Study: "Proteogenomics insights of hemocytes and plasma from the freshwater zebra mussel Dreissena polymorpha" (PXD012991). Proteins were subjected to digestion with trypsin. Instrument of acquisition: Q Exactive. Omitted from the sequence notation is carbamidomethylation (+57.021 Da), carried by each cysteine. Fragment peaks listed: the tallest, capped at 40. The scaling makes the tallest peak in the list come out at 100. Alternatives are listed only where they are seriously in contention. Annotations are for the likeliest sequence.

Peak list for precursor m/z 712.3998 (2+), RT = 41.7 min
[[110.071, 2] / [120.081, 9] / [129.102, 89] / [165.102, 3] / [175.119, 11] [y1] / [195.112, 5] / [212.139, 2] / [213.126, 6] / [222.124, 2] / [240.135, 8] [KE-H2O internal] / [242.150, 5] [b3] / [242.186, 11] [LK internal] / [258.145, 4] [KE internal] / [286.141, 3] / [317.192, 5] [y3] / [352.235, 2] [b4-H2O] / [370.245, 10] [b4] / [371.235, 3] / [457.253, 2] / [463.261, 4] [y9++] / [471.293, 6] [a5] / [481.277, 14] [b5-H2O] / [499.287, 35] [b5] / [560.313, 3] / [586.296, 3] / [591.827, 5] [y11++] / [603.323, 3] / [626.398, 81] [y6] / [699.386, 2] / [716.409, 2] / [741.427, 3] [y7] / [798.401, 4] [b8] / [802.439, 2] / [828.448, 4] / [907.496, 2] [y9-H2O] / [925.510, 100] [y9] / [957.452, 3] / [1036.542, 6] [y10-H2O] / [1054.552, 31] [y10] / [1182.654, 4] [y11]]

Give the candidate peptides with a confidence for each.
{"AGLKEPSDPLVAAR": "very high, 99%"}

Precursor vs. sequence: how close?
By calculation the m/z is 712.3988, which means an error of +1.4 ppm.